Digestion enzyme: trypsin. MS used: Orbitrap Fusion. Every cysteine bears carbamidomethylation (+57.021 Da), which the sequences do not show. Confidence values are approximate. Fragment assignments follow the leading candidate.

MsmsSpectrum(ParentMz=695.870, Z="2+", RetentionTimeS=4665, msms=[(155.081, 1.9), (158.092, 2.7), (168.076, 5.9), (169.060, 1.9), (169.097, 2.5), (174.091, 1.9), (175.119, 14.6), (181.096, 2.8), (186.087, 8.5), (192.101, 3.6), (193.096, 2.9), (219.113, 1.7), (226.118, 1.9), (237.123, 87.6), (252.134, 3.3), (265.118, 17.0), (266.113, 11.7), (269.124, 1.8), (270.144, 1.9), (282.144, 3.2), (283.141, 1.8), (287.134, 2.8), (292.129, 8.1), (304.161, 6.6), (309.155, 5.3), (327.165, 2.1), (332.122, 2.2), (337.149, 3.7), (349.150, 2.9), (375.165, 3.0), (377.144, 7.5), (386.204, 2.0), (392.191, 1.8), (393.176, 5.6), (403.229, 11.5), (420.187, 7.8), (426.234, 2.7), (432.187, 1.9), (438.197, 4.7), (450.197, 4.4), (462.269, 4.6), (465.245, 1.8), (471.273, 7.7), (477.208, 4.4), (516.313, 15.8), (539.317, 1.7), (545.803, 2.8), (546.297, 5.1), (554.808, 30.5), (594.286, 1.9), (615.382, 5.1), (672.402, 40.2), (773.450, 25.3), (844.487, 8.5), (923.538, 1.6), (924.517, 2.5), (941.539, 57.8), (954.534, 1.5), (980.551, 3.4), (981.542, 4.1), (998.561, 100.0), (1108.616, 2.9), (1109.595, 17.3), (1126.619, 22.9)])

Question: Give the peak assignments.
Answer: 175.119 y1 | 304.161 y2 | 403.229 y3 | 516.313 y4 | 615.382 y5 | 672.402 y6 | 773.450 y7 | 844.487 y8 | 941.539 y9 | 471.273 y9²⁺ | 998.561 y10 | 1126.619 y11 | 265.118 b2 | 393.176 b3 | 450.197 b4 | 158.092 y1-NH3 | 287.134 y2-NH3 | 386.204 y3-NH3 | 924.517 y9-NH3 | 462.269 y9-H2O²⁺ | 980.551 y10-H2O | 981.542 y10-NH3 | 1108.616 y11-H2O | 1109.595 y11-NH3 | 554.808 y11-H2O²⁺ | 375.165 b3-H2O | 432.187 b4-H2O | 237.123 a2 | 155.081 GP internal | 169.097 PA internal | 186.087 QG internal | 226.118 GPA internal | 252.134 PAT-H2O internal | 270.144 PAT internal | 283.141 QGP internal | 292.129 YQ internal | 327.165 GPAT internal | 349.150 YQG internal | 426.234 PATGV internal | 539.317 PATGVI internal

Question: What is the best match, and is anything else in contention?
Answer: TYQGPATGVIVER
Certainty: very high
Lower-ranked matches: none

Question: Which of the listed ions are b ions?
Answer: b2, b3 and b4.

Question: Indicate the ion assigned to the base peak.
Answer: Ion: y10. m/z: 998.561. Corresponds to the last 10 residues (GPATGVIVER), charge 1+.